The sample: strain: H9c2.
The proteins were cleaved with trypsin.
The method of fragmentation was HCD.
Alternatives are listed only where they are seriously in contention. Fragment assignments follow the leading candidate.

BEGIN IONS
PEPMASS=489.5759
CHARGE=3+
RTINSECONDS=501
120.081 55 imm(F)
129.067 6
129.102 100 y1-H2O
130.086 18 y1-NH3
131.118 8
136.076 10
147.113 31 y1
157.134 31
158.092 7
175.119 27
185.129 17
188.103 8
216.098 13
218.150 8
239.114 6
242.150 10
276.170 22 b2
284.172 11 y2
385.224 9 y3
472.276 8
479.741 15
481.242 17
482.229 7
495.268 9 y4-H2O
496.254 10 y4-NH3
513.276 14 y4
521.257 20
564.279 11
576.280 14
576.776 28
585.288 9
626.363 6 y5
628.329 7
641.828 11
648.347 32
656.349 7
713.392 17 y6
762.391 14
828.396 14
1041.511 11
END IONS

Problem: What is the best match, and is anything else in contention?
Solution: FKM[+15.9949]PSM[+15.9949]SIQTHK [near certain]

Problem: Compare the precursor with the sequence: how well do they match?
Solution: Theoretical m/z = 489.5759, thus error = +0.1 ppm.

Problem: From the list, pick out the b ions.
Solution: b2.

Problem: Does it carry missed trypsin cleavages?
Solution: After K2; 1 in total.